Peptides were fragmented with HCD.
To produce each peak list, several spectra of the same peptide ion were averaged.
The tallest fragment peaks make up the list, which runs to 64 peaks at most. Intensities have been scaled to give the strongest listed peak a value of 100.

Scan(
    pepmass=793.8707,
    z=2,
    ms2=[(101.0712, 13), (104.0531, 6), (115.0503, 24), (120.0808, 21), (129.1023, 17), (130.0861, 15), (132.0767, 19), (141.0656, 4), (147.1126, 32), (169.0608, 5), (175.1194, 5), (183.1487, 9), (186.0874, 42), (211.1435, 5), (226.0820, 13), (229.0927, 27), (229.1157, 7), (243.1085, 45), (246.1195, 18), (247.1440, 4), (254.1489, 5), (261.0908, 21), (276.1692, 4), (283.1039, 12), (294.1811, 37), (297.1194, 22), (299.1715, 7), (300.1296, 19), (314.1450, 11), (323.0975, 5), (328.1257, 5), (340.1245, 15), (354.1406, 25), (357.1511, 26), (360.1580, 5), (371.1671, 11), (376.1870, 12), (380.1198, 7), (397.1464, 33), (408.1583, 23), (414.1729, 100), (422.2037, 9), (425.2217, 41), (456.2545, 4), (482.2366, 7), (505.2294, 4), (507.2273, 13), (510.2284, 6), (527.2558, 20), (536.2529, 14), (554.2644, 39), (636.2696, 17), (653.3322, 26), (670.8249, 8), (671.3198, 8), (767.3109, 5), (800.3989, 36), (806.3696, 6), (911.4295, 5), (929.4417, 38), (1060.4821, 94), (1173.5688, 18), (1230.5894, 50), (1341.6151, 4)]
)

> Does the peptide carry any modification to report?
Yes, the peptide carries carbamylation on the N-terminus.

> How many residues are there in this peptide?
13 residues.

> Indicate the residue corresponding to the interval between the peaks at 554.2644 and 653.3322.
The difference is 99.0678, which corresponds to valine (V), residue mass 99.0684.

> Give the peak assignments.
101.0712 -> immonium Q, 104.0531 -> immonium M, 115.0503 -> b1, 120.0808 -> immonium F, 129.1023 -> y1-H2O, 130.0861 -> y1-NH3, 147.1126 -> y1, 186.0874 -> internal-QG, 229.0927 -> b2, 229.1157 -> internal-VE, 243.1085 -> internal-NQ, 247.1440 -> internal-FV, 261.0908 -> internal-ME, 276.1692 -> y2-H2O, 294.1811 -> y2, 299.1715 -> internal-QGI, 300.1296 -> internal-NQG, 340.1245 -> b3-NH3, 357.1511 -> b3, 360.1580 -> internal-VEM, 376.1870 -> internal-EFV, 397.1464 -> b4-NH3, 408.1583 -> internal-MEF, 414.1729 -> b4, 425.2217 -> y3, 505.2294 -> internal-EFVE, 507.2273 -> internal-MEFV, 510.2284 -> b5-NH3, 527.2558 -> b5, 536.2529 -> y4-H2O, 554.2644 -> y4, 653.3322 -> y5, 670.8249 -> y11-H2O++, 671.3198 -> y11-NH3++, 800.3989 -> y6, 911.4295 -> y7-H2O, 929.4417 -> y7, 1060.4821 -> y8, 1173.5688 -> y9, 1230.5894 -> y10, 1341.6151 -> y11-NH3

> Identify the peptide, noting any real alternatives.
[+43.0058]-ANQGIMEFVEMFK
Certainty: 99%
Alternatives: none in contention

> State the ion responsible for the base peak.
You are looking at b4 at m/z 414.1729, which corresponds to the first 4 residues (ANQG), charge 1+.

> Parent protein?
Serine/threonine kinase YeaG (yeaG, P0ACY3), residues 254 to 266.